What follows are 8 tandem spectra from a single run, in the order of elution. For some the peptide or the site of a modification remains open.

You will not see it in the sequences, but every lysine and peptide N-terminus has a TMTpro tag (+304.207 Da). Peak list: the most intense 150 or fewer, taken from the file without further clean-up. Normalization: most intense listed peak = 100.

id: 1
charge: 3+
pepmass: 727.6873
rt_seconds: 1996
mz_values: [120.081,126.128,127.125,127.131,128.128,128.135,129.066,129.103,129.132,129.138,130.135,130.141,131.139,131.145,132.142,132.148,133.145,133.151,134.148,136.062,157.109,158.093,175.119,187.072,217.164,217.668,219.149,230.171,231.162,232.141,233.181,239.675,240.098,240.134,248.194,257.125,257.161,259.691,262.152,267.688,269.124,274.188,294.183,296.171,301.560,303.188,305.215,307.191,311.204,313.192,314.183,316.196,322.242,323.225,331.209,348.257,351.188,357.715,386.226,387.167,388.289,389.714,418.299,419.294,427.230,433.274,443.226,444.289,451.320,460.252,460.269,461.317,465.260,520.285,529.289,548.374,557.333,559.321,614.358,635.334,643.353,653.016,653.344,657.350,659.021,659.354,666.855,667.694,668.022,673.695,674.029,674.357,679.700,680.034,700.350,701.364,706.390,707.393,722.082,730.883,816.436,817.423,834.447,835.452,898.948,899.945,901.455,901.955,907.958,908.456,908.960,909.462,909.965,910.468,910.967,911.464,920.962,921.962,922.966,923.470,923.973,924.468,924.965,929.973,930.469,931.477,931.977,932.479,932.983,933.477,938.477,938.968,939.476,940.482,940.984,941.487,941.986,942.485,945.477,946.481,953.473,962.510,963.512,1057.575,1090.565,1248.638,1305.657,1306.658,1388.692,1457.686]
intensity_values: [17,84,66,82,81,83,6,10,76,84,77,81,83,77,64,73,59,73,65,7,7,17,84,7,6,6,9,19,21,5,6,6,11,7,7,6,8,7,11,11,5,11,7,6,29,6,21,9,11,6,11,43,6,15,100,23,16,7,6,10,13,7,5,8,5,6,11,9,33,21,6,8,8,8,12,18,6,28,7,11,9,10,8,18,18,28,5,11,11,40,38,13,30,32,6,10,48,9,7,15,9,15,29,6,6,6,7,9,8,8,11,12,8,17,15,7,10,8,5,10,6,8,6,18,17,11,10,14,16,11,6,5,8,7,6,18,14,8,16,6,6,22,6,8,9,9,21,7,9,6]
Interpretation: RTS[Phospho]M[Oxidation]GGTQQQFVEGVR (85%); or RT[Phospho]SM[Oxidation]GGTQQQFVEGVR (10%)
Fragment matches (top candidate):
120.08 → immonium F
126.13 → tag reporter
127.13 → tag reporter
127.13 → tag reporter
128.13 → tag reporter
128.14 → tag reporter
129.13 → tag reporter
129.14 → tag reporter
130.14 → tag reporter
130.14 → tag reporter
131.14 → tag reporter
131.15 → tag reporter
132.14 → tag reporter
132.15 → tag reporter
133.15 → tag reporter
133.15 → tag reporter
134.15 → tag reporter
157.11 → y1-H2O+
158.09 → y1-NH3+
175.12 → y1+
187.07 → EG internal
231.16 → b1++
257.13 → QQ internal
257.16 → y2-NH3+
274.19 → y2+
305.22 → tag ion
314.18 → y3-NH3+
316.20 → b3-H3PO4++
331.21 → y3+
389.71 → b4-H3PO4++
443.23 → y4-NH3+
460.25 → y4+
461.32 → b1+
559.32 → y5+
701.36 → a3+
706.39 → y6+
707.39 → y6+ isotope
816.44 → y7-H2O+
817.42 → y7-NH3+
834.45 → y7+
835.45 → y7+ isotope
945.48 → y8-NH3+
946.48 → y8-NH3+ isotope
962.51 → y8+
963.51 → y8+ isotope
1090.57 → y9+
1248.64 → y11+
1305.66 → y12+
1306.66 → y12+ isotope
1388.69 → y13-CH4SO+

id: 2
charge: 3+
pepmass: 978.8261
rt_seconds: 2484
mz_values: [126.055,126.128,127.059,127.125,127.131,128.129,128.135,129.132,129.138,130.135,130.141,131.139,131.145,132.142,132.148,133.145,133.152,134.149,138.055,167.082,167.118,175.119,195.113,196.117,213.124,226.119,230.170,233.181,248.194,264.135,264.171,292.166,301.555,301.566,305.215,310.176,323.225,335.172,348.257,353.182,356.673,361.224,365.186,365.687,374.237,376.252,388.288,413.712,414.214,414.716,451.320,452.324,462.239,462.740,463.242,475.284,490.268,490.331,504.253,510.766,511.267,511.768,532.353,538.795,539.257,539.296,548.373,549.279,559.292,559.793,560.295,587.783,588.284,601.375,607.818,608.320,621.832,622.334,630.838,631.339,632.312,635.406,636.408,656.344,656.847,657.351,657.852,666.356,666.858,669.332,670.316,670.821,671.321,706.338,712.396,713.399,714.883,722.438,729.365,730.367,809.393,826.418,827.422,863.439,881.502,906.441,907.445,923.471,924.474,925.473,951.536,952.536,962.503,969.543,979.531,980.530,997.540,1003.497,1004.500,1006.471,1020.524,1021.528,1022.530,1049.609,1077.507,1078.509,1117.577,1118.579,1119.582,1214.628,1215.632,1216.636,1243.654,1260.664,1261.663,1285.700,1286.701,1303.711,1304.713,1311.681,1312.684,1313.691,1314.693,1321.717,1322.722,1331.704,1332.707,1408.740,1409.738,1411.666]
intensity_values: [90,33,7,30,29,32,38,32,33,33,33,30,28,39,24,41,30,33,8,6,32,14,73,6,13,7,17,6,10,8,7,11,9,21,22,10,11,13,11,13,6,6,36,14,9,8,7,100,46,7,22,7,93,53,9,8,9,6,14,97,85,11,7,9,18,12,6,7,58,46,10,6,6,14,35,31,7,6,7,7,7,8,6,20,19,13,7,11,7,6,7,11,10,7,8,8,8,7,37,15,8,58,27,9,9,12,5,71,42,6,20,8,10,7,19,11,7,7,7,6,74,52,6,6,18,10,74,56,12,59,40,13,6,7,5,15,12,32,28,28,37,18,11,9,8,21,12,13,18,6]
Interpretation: ARS[Phospho]SYGAPPSAPPPPPPPPPQGGSQR (65%); or ARSS[Phospho]YGAPPSAPPPPPPPPPQGGSQR (30%)
Fragment matches (top candidate):
126.13 → tag reporter
127.13 → tag reporter
127.13 → tag reporter
128.13 → tag reporter
128.14 → tag reporter
129.13 → tag reporter
129.14 → tag reporter
130.14 → tag reporter
130.14 → tag reporter
131.14 → tag reporter
131.15 → tag reporter
132.14 → tag reporter
132.15 → tag reporter
133.15 → tag reporter
133.15 → tag reporter
134.15 → tag reporter
167.12 → PP-CO internal
175.12 → y1+
195.11 → PP internal
196.12 → PP internal isotope
226.12 → PQ internal
292.17 → PPP internal
305.22 → tag ion
348.26 → a1+
353.18 → APPS internal
356.67 → y7-NH3++
365.19 → y7++
365.69 → y7++ isotope
376.25 → b1+
413.71 → y8++
414.21 → y8++ isotope
414.72 → y8++ 2nd isotope
462.24 → y9++
462.74 → y9++ isotope
463.24 → y9++ 2nd isotope
490.27 → b7-H3PO4++
504.25 → y5+
510.77 → y10++
511.27 → y10++ isotope
511.77 → y10++ 2nd isotope
532.35 → b2+
538.80 → b8-H3PO4++
539.26 → b7++
559.29 → y11++
559.79 → y11++ isotope
560.30 → y11++ 2nd isotope
587.78 → b8++
588.28 → b8++ isotope
601.38 → b3-H3PO4+
607.82 → y12++
608.32 → y12++ isotope
630.84 → b10-H3PO4++
631.34 → b10-H3PO4++ isotope
632.31 → y6+
656.34 → y13++
656.85 → y13++ isotope
657.35 → y13++ 2nd isotope
657.85 → y13++ 3rd isotope
666.36 → b11-H3PO4++
666.86 → b11-H3PO4++ isotope
670.82 → b10-H2O++
671.32 → b10-H2O++ isotope
706.34 → b11-H2O++
714.88 → b12-H3PO4++
729.37 → y7+
730.37 → y7+ isotope
809.39 → y8-NH3+
826.42 → y8+
827.42 → y8+ isotope
906.44 → y9-NH3+
907.45 → y9-NH3+ isotope
923.47 → y9+
924.47 → y9+ isotope
925.47 → y9+ 2nd isotope
1003.50 → y10-NH3+
1004.50 → y10-NH3+ isotope
1006.47 → b6+
1020.52 → y10+
1021.53 → y10+ isotope
1022.53 → y10+ 2nd isotope
1077.51 → b7+
1078.51 → b7+ isotope
1117.58 → y11+
1118.58 → y11+ isotope
1119.58 → y11+ 2nd isotope
1214.63 → y12+
1215.63 → y12+ isotope
1216.64 → y12+ 2nd isotope
1260.66 → b10-H3PO4+
1261.66 → b10-H3PO4+ isotope
1311.68 → y13+
1312.68 → y13+ isotope
1313.69 → y13+ 2nd isotope
1314.69 → y13+ 3rd isotope
1331.70 → b11-H3PO4+
1332.71 → b11-H3PO4+ isotope
1408.74 → y14+
1409.74 → y14+ isotope
1411.67 → b11-H2O+

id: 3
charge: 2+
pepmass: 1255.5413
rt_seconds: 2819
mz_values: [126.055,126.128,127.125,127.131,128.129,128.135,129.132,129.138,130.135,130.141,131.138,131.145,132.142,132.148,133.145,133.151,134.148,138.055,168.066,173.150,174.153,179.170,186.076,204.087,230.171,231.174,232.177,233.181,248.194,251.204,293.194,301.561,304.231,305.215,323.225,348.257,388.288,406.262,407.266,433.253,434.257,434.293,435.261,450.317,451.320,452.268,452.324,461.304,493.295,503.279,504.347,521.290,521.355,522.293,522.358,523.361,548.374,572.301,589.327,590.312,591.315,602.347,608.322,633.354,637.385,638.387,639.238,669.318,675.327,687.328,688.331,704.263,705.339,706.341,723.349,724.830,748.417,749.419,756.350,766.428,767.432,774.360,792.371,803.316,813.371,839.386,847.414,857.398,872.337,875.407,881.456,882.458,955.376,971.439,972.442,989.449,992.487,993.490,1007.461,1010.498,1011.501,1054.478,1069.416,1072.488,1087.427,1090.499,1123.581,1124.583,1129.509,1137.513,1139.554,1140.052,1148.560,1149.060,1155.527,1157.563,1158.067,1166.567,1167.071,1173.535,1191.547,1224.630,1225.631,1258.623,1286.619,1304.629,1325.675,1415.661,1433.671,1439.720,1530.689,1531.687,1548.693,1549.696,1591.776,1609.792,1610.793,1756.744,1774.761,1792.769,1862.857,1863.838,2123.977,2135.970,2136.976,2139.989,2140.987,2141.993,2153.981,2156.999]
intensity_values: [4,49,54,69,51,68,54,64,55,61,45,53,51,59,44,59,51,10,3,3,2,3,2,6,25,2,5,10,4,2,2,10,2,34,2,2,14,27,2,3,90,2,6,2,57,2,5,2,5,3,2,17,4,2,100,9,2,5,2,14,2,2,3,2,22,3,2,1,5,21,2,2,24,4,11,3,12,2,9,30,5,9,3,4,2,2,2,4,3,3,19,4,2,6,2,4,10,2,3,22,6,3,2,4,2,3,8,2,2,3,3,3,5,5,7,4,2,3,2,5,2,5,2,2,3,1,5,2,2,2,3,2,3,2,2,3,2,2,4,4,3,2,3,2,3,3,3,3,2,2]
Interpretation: ESSDS[Phospho]T[Phospho]NTTIEDEDAK (45%); or ESS[Phospho]DST[Phospho]NTTIEDEDAK (40%); or ESS[Phospho]DS[Phospho]TNTTIEDEDAK (5%)
Fragment matches (top candidate):
126.13 → tag reporter
127.13 → tag reporter
127.13 → tag reporter
128.13 → tag reporter
128.14 → tag reporter
129.13 → tag reporter
129.14 → tag reporter
130.14 → tag reporter
130.14 → tag reporter
131.14 → tag reporter
131.15 → tag reporter
132.14 → tag reporter
132.15 → tag reporter
133.15 → tag reporter
133.15 → tag reporter
134.15 → tag reporter
305.22 → tag ion
406.26 → a1+
407.27 → a1+ isotope
434.26 → b1+
434.29 → y1-NH3+
435.26 → b1+ isotope
451.32 → y1+
452.32 → y1+ isotope
493.30 → a2+
503.28 → b2-H2O+
504.35 → y2-H2O+
521.29 → b2+
522.29 → b2+ isotope
522.36 → y2+
523.36 → y2+ isotope
590.31 → b3-H2O+
591.32 → b3-H2O+ isotope
608.32 → b3+
637.39 → y3+
638.39 → y3+ isotope
705.34 → b4-H2O+
706.34 → b4-H2O+ isotope
723.35 → b4+
748.42 → y4-H2O+
749.42 → y4-H2O+ isotope
766.43 → y4+
767.43 → y4+ isotope
792.37 → b5-H3PO4+
872.34 → b5-H2O+
881.46 → y5+
882.46 → y5+ isotope
992.49 → y6-H2O+
993.49 → y6-H2O+ isotope
1010.50 → y6+
1011.50 → y6+ isotope
1087.43 → b7-H3PO4+
1123.58 → y7+
1124.58 → y7+ isotope
1224.63 → y8+
1225.63 → y8+ isotope
1325.68 → y9+
1439.72 → y10+

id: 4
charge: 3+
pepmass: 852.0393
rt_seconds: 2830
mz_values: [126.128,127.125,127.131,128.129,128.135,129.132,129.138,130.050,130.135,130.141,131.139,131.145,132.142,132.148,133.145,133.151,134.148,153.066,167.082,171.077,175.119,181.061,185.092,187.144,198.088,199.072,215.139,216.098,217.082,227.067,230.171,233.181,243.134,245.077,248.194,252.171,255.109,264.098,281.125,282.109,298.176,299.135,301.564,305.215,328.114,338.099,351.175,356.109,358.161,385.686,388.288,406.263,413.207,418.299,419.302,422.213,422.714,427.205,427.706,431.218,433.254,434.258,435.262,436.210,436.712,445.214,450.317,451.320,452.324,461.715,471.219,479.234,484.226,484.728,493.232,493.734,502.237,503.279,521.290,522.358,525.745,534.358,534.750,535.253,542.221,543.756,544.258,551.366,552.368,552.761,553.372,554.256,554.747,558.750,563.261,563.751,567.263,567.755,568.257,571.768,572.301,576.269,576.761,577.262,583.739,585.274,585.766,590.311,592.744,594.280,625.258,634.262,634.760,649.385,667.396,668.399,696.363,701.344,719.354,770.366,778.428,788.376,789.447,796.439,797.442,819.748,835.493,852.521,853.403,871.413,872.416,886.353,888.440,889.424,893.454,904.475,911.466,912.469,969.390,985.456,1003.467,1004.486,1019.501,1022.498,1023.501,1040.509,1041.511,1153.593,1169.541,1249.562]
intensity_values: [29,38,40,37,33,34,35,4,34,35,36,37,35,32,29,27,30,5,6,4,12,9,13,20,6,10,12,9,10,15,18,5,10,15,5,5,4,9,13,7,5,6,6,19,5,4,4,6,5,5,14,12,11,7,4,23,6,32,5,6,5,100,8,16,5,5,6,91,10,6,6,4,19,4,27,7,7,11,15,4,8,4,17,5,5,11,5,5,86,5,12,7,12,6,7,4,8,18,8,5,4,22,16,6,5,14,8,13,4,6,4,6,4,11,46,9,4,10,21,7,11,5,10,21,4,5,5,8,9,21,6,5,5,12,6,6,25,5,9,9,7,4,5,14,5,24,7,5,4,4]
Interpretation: ESS[Phospho]ES[Phospho]TNTTIEDEDTK (55%); or ESS[Phospho]EST[Phospho]NTTIEDEDTK (15%); or ESS[Phospho]ESTNT[Phospho]TIEDEDTK (10%); or ESS[Phospho]ESTNTT[Phospho]IEDEDTK (5%)
Fragment matches (top candidate):
126.13 → tag reporter
127.13 → tag reporter
127.13 → tag reporter
128.13 → tag reporter
128.14 → tag reporter
129.13 → tag reporter
129.14 → tag reporter
130.14 → tag reporter
130.14 → tag reporter
131.14 → tag reporter
131.15 → tag reporter
132.14 → tag reporter
132.15 → tag reporter
133.15 → tag reporter
133.15 → tag reporter
134.15 → tag reporter
305.22 → tag ion
358.16 → IED internal
406.26 → a1+
434.26 → b1+
435.26 → b1+ isotope
451.32 → y1+
452.32 → y1+ isotope
503.28 → b2-H2O+
521.29 → b2+
534.36 → y2-H2O+
552.37 → y2+
553.37 → y2+ isotope
590.31 → b3-H3PO4+
649.39 → y3-H2O+
667.40 → y3+
668.40 → y3+ isotope
719.35 → b4-H3PO4+
778.43 → y4-H2O+
796.44 → y4+
797.44 → y4+ isotope
886.35 → b5-H3PO4+
893.45 → y5-H2O+
911.47 → y5+
912.47 → y5+ isotope
1022.50 → y6-H2O+
1023.50 → y6-H2O+ isotope
1040.51 → y6+
1041.51 → y6+ isotope
1153.59 → y7+

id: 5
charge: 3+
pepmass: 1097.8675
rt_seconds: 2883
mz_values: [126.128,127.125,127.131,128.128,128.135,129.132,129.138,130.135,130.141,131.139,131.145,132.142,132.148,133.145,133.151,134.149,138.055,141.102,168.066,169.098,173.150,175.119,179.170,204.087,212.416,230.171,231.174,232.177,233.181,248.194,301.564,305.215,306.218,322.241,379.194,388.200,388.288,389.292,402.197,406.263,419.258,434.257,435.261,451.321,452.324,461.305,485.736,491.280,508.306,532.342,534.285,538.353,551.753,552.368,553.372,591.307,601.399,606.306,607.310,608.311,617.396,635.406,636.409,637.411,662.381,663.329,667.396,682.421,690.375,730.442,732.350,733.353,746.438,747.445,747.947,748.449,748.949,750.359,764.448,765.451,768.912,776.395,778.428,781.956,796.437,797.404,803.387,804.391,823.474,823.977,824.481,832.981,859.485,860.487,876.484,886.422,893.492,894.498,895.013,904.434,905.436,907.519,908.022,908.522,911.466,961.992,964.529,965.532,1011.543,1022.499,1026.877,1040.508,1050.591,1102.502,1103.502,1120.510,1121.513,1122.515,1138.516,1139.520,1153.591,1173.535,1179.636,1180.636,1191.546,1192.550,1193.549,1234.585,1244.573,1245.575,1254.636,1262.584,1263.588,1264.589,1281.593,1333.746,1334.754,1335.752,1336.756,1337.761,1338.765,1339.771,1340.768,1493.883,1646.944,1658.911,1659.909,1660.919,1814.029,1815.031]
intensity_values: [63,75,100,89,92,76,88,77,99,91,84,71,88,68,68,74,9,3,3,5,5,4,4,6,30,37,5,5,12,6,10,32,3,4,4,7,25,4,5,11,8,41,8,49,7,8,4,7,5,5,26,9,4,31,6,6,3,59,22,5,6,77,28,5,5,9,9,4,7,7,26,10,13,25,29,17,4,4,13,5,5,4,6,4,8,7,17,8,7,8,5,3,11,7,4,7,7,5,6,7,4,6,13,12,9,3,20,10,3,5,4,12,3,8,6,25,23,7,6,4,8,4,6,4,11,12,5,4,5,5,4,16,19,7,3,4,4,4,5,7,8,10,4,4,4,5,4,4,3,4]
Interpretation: NDGVKESS[Phospho]ESTNTTIEDEDTK (70%); or NDGVKES[Phospho]SESTNTTIEDEDTK (20%); or NDGVKESSES[Phospho]TNTTIEDEDTK (5%)
Fragment matches (top candidate):
126.13 → tag reporter
127.13 → tag reporter
127.13 → tag reporter
128.13 → tag reporter
128.14 → tag reporter
129.13 → tag reporter
129.14 → tag reporter
130.14 → tag reporter
130.14 → tag reporter
131.14 → tag reporter
131.15 → tag reporter
132.14 → tag reporter
132.15 → tag reporter
133.15 → tag reporter
133.15 → tag reporter
134.15 → tag reporter
305.22 → tag ion
306.22 → tag ion isotope
419.26 → b1+
451.32 → y1+
452.32 → y1+ isotope
534.29 → b2+
552.37 → y2+
553.37 → y2+ isotope
591.31 → b3+
662.38 → a4+
667.40 → y3+
690.38 → b4+
768.91 → b9-H3PO4++
778.43 → y4-H2O+
796.44 → y4+
911.47 → y5+
1022.50 → y6-H2O+
1040.51 → y6+
1153.59 → y7+
1254.64 → y8+

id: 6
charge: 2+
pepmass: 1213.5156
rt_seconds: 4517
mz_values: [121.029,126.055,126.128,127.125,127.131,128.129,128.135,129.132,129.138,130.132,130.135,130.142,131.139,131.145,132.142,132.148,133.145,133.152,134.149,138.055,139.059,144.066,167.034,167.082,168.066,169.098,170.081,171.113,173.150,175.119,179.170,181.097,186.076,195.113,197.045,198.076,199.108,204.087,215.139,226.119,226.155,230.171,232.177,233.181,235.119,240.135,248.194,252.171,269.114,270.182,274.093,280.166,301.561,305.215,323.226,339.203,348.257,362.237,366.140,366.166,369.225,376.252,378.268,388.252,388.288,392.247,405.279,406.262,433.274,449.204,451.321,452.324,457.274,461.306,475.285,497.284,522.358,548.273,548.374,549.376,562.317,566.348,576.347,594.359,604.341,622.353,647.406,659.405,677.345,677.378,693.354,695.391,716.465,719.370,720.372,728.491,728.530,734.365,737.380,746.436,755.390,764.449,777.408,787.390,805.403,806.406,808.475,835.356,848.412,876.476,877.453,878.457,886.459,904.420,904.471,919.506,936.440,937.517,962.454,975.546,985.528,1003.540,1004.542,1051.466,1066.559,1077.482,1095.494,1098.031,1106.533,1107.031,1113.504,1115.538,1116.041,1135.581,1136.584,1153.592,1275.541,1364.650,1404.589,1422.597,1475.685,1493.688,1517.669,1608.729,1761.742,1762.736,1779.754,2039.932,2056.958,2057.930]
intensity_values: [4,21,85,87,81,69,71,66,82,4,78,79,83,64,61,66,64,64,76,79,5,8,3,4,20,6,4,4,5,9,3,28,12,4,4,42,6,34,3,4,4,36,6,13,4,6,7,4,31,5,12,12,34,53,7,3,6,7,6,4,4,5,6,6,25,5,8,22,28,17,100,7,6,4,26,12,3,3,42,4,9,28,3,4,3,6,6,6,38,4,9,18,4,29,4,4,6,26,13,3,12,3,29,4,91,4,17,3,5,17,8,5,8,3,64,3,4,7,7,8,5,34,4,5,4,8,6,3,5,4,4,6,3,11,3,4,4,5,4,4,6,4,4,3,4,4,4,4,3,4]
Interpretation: TS[Phospho]FDENDS[Phospho]EELEDK (98%)
Fragment matches:
126.13 → tag reporter
127.13 → tag reporter
127.13 → tag reporter
128.13 → tag reporter
128.14 → tag reporter
129.13 → tag reporter
129.14 → tag reporter
130.13 → tag reporter
130.14 → tag reporter
130.14 → tag reporter
131.14 → tag reporter
131.15 → tag reporter
132.14 → tag reporter
132.15 → tag reporter
133.15 → tag reporter
133.15 → tag reporter
134.15 → tag reporter
305.22 → tag ion
378.27 → a1+
406.26 → b1+
451.32 → y1+
452.32 → y1+ isotope
475.29 → b2-H3PO4+
566.35 → y2+
622.35 → b3-H3PO4+
677.38 → y3-H2O+
695.39 → y3+
737.38 → b4-H3PO4+
808.48 → y4+
835.36 → b4+
919.51 → y5-H2O+
937.52 → y5+
1066.56 → y6+
1095.49 → b7-H3PO4+
1135.58 → y7-H3PO4+
1136.58 → y7-H3PO4+ isotope
1364.65 → y9-H3PO4+
1493.69 → y10-H3PO4+
1608.73 → y11-H3PO4+

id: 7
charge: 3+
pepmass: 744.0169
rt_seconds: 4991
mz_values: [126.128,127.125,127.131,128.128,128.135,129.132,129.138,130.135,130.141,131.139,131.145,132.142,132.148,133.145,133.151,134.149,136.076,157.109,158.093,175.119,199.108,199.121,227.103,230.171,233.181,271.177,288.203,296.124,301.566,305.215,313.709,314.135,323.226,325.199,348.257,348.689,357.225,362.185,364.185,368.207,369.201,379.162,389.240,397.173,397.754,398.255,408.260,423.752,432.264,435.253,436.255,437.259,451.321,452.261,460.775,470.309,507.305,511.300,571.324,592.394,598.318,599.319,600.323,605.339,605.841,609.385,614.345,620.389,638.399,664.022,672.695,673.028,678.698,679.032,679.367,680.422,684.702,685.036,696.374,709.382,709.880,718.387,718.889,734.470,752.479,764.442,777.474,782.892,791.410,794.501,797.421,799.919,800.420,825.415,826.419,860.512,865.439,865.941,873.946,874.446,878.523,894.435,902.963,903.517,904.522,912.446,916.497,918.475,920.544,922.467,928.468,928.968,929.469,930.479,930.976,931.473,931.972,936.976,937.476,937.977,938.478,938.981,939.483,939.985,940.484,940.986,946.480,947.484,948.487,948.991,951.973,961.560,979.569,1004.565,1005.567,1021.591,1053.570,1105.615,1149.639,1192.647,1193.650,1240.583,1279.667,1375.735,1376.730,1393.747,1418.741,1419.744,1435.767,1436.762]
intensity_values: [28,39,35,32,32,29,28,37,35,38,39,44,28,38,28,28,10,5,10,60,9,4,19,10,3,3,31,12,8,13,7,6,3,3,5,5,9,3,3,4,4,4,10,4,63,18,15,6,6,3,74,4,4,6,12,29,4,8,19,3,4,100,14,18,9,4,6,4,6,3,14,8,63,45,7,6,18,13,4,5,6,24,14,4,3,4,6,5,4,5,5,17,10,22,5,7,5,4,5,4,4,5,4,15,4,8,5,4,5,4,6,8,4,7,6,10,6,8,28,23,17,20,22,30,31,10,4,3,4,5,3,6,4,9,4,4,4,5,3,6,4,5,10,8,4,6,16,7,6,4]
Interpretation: MYPESTTGS[Phospho]PARLS[Phospho]LR (80%); or MYPESTT[Phospho]GSPARLS[Phospho]LR (10%); or MYPEST[Phospho]TGSPARLS[Phospho]LR (5%)
Fragment matches (top candidate):
126.13 → tag reporter
127.13 → tag reporter
127.13 → tag reporter
128.13 → tag reporter
128.14 → tag reporter
129.13 → tag reporter
129.14 → tag reporter
130.14 → tag reporter
130.14 → tag reporter
131.14 → tag reporter
131.15 → tag reporter
132.14 → tag reporter
132.15 → tag reporter
133.15 → tag reporter
133.15 → tag reporter
134.15 → tag reporter
136.08 → immonium Y
157.11 → y1-H2O+
158.09 → y1-NH3+
175.12 → y1+
199.11 → PE-CO internal
227.10 → PE internal
271.18 → y2-NH3+
288.20 → y2+
296.12 → PES-H2O internal
305.22 → tag ion
313.71 → y5-H3PO4++
314.14 → PES internal
325.20 → PAR internal
357.23 → y3-H3PO4+
397.75 → y7-H3PO4++
398.26 → y7-H3PO4++ isotope
408.26 → a1+
436.26 → b1+
437.26 → b1+ isotope
470.31 → y4-H3PO4+
571.32 → a2+
599.32 → b2+
600.32 → b2+ isotope
696.37 → b3+
782.89 → b12-H3PO4++
794.50 → y7-H3PO4+
797.42 → a4+
825.42 → b4+
826.42 → b4+ isotope
894.44 → b5-H2O+
912.45 → b5+
1240.58 → b9-H3PO4+

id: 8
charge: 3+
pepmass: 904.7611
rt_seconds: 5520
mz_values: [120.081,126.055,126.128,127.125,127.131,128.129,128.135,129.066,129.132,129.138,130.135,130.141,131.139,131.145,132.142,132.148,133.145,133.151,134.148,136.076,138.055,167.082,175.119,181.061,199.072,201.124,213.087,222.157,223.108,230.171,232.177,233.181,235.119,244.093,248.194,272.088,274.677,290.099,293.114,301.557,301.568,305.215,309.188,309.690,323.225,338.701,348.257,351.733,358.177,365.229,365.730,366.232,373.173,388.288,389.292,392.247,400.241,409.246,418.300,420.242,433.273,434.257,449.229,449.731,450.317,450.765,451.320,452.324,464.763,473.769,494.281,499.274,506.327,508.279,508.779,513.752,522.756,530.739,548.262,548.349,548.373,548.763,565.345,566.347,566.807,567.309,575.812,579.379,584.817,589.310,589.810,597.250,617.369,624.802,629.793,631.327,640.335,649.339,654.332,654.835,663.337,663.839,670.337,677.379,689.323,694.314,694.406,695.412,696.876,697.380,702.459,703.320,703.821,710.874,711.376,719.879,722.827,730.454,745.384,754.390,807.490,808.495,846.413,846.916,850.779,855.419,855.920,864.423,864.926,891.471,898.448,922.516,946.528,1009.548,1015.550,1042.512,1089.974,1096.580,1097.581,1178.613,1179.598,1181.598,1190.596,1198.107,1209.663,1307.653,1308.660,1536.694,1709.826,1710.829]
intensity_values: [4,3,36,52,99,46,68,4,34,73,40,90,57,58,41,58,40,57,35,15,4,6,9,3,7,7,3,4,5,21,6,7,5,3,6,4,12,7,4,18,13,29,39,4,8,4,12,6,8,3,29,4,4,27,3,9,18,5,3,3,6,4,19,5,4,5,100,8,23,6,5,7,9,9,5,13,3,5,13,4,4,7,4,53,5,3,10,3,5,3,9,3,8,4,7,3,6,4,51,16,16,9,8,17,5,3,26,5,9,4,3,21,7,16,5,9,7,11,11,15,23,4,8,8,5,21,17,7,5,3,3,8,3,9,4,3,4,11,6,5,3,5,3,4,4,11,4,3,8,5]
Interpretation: SRS[Phospho]LS[Phospho]ESYELSSDLQDK (55%); or SRS[Phospho]LSESY[Phospho]ELSSDLQDK (30%); or SRS[Phospho]LSES[Phospho]YELSSDLQDK (15%)
Fragment matches (top candidate):
126.13 → tag reporter
127.13 → tag reporter
127.13 → tag reporter
128.13 → tag reporter
128.14 → tag reporter
129.13 → tag reporter
129.14 → tag reporter
130.14 → tag reporter
130.14 → tag reporter
131.14 → tag reporter
131.15 → tag reporter
132.14 → tag reporter
132.15 → tag reporter
133.15 → tag reporter
133.15 → tag reporter
134.15 → tag reporter
136.08 → immonium Y
201.12 → LS internal
244.09 → QD internal
272.09 → SSD-H2O internal
274.68 → b2++
290.10 → SSD internal
293.11 → YE internal
305.22 → tag ion
309.19 → b3-H3PO4++
309.69 → b3-H3PO4++ isotope
338.70 → y3-H2O++
358.18 → b3++
365.73 → b4-H3PO4++
366.23 → b4-H3PO4++ isotope
392.25 → b1+
449.23 → b5-H3PO4++
449.73 → b5-H3PO4++ isotope
451.32 → y1+
452.32 → y1+ isotope
513.75 → b6-H3PO4++
548.35 → b2+
566.35 → y2+
597.25 → b7-H2O++
617.37 → b3-H3PO4+
677.38 → y3-NH3+
694.41 → y3+
695.41 → y3+ isotope
703.32 → b9-H3PO4++
703.82 → b9-H3PO4++ isotope
730.45 → b4-H3PO4+
807.49 → y4+
808.50 → y4+ isotope
922.52 → y5+
1009.55 → y6+
1096.58 → y7+
1097.58 → y7+ isotope
1209.66 → y8+

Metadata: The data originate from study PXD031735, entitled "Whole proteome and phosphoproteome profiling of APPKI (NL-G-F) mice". Sample origin: Mus musculus. The protease used was trypsin. How were the spectra acquired? On Q Exactive HF, using HCD.